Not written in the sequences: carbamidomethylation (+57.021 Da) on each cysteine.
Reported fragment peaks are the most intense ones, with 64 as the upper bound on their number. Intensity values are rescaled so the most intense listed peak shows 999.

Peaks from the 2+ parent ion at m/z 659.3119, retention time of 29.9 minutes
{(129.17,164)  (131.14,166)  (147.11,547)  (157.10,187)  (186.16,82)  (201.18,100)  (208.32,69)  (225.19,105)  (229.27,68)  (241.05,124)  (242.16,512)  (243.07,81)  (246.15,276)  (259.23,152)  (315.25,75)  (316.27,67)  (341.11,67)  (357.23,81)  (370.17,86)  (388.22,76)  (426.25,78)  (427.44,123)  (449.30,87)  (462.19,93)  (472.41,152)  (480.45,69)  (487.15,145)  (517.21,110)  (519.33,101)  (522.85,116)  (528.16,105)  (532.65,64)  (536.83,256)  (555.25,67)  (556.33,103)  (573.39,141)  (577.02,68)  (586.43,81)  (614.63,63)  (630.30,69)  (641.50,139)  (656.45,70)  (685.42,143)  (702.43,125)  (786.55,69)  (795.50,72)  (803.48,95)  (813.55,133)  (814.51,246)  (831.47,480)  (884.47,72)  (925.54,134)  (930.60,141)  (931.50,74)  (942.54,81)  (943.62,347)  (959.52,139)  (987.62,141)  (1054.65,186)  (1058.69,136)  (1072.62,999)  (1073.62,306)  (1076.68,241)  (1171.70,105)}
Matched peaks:
m/z 129.17: y2-H2O
m/z 147.11: y2
m/z 225.19: b2-NH3
m/z 229.27: y3-NH3
m/z 242.16: b2
m/z 246.15: y3
m/z 357.23: y4-H2O
m/z 427.44: b4
m/z 472.41: b8^2
m/z 536.83: b9^2
m/z 556.33: b5
m/z 586.43: b10^2
m/z 685.42: b6
m/z 786.55: a7
m/z 814.51: b7
m/z 925.54: b8-H2O
m/z 943.62: b8
m/z 1054.65: b9-H2O
m/z 1072.62: b9
m/z 1073.62: b9 13C
m/z 1076.68: y10
m/z 1171.70: b10
Proposed peptides:
1. IQGKEEEEEVGA, 0.99
PTMs: none | Molecular formula: C54H88N14O24 | Monoisotopic mass: 1316.6096 Da | Backbone bonds with an ion: 8 of 11 | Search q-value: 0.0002 | From protein: Chromosomal replication initiator protein DnaA (dnaA, Q9RYE7) | Residues: 455-466 | Order not fixed by the main ion series: I1-Q2, G3-K4, G11-A12

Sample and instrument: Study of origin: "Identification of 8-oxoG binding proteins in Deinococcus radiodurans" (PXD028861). The sample is from Deinococcus radiodurans R1 = ATCC 13939 = DSM 20539. Digestion protease: trypsin. Ion dissociation was performed by HCD. Fragment masses are of low resolution, good to about 0.5 m/z.